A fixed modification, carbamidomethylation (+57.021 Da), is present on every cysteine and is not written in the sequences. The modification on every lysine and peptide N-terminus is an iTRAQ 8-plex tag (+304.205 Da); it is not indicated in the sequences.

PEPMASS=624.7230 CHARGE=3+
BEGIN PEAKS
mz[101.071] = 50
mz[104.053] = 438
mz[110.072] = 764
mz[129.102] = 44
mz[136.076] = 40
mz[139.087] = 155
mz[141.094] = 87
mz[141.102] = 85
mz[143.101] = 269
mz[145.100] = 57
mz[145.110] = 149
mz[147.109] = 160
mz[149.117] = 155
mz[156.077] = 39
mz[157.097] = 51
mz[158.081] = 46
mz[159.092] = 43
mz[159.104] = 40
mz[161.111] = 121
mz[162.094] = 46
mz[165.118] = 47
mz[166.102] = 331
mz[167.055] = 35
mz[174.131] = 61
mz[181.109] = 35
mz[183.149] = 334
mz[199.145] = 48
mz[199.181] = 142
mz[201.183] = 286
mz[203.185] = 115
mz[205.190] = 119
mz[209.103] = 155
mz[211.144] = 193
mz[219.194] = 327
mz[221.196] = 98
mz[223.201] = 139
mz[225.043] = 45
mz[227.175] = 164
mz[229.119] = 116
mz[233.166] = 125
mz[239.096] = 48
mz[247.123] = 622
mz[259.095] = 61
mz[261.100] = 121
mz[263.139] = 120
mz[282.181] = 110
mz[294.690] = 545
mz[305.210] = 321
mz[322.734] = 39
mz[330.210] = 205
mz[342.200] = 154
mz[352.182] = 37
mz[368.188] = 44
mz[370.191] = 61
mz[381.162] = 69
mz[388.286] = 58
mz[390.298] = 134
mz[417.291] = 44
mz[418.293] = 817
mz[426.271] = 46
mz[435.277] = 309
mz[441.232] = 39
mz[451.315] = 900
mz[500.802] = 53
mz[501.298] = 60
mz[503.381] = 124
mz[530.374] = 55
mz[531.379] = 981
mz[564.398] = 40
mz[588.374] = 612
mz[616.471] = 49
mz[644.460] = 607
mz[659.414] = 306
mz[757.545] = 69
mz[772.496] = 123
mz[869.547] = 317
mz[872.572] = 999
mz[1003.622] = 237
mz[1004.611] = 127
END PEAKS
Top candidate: LLILDMPLAHK
P(correct): 99%
Calculated monoisotopic mass: 1871.1528 Da
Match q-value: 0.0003
Source protein: Serpin H1 (A0A8F1D577)
Protein positions: 238-248
Protein's organism: Ctenopharyngodon idella
Observed mass: 1871.147 Da
Peak assignments: 104.053: imm M, 110.072: imm H, 181.109: int. AH-28, 183.149: int. PL-28, 199.181: int. LI-28, 209.103: int. AH, 211.144: int. PL, 227.175: int. LI, 229.119: int. LD, 282.181: int. PLA, 294.690: y2^2, 305.210: tag ion, 330.210: y3^2, 342.200: int. ILD, 390.298: a1, 418.293: b1, 435.277: y5^2, 451.315: y1, 500.802: y6^2, 503.381: a2, 531.379: b2, 588.374: y2, 616.471: a3, 644.460: b3, 659.414: y3, 757.545: b4, 772.496: y4, 869.547: y5, 872.572: b5, 1003.622: b6

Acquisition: Proteins were cut into peptides with trypsin. For these measurements the instrument was Q Exactive.